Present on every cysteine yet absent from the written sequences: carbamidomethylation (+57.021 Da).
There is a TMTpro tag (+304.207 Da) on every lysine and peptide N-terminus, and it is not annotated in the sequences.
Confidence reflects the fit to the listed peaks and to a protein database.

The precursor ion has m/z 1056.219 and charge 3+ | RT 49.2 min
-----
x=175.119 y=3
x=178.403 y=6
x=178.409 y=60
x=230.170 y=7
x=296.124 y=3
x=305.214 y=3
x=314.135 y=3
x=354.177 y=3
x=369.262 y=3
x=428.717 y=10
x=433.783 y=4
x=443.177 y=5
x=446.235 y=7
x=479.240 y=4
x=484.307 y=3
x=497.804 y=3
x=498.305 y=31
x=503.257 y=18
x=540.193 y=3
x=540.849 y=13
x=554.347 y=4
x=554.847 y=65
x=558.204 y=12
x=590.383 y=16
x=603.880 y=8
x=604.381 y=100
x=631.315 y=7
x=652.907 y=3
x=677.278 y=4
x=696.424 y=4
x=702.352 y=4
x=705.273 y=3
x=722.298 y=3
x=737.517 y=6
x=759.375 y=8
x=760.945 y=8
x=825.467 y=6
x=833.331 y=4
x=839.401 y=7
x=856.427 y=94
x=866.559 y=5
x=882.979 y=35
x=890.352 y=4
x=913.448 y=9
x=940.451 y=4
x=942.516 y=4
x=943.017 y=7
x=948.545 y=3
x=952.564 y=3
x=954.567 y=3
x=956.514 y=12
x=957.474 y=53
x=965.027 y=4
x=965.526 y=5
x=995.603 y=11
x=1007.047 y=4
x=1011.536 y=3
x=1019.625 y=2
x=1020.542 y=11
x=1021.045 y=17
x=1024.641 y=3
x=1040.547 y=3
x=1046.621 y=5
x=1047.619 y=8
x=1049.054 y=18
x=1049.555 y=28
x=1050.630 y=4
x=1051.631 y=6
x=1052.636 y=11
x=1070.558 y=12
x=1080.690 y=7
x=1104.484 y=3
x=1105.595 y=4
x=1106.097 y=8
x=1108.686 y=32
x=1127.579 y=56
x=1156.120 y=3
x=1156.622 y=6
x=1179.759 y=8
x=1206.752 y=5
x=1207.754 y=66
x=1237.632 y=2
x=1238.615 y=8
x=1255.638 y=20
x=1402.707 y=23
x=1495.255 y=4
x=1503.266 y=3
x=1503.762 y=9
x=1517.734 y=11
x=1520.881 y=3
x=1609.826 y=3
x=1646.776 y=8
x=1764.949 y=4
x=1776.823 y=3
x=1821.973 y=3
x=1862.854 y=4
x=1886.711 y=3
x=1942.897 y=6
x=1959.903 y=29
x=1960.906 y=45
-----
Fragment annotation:
m/z 175.119: y1
m/z 446.235: y4
m/z 503.257: y5
m/z 631.315: y6
m/z 702.352: y7
m/z 759.375: y8
m/z 856.427: y9
m/z 428.717: y9++
m/z 957.474: y10
m/z 479.240: y10++
m/z 1070.558: y11
m/z 1127.579: y12
m/z 1255.638: y13
m/z 1402.707: y14
m/z 1517.734: y15
m/z 1646.776: y16
m/z 1862.854: y18
m/z 1959.903: y19
m/z 737.517: b1
m/z 369.262: b1++
m/z 866.559: b2
m/z 433.783: b2++
m/z 995.603: b3
m/z 498.305: b3++
m/z 1108.686: b4
m/z 554.847: b4++
m/z 1207.754: b5
m/z 604.381: b5++
m/z 652.907: b6++
m/z 696.424: b7++
m/z 1520.881: b8
m/z 760.945: b8++
m/z 825.467: b9++
m/z 1764.949: b10
m/z 882.979: b10++
m/z 956.514: b11++
m/z 1020.542: b12++
m/z 1049.054: b13++
m/z 1105.595: b14++
m/z 1156.120: b15++
m/z 839.401: y9-NH3
m/z 940.451: y10-NH3
m/z 1237.632: y13-H2O
m/z 1238.615: y13-NH3
m/z 1011.536: b12-H2O++
m/z 1040.547: b13-NH3++
m/z 1080.690: a4
m/z 1179.759: a5
m/z 296.124: PSE-H2O internal
m/z 314.135: PSE internal
m/z 354.177: PGAQ internal
m/z 443.177: PSEE internal
m/z 558.204: PSEED internal
m/z 705.273: PSEEDF internal
m/z 305.214: whole tag
m/z 1021.045: b12++ isotope
m/z 1049.555: b13++ isotope
m/z 1106.097: b14++ isotope
m/z 1156.622: b15++ isotope
m/z 1960.906: y19 isotope
Candidates, best first:
1. KEELVPSEEDFQGITPGAQGPSSR: 99%
Intensity explained: 79%
From protein: E3 ubiquitin-protein ligase BRE1B (RNF40, O75150)
Position in protein: 579-602
Organism: Homo sapiens

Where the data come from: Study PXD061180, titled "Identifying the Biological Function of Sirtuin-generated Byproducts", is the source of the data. Sample from Homo sapiens. Recorded for this sample: strain: HCT116; material: cell lysate; extract: soluble fraction after 48-58 °C heat gradient; multiplexed treatments: water control, O-acetyl-ADP-ribose, ADP-ribose, nicotinamide, NAD, AMP (1 mM each). Proteolysis was carried out with trypsin. These are HCD spectra acquired on Orbitrap Fusion Lumos.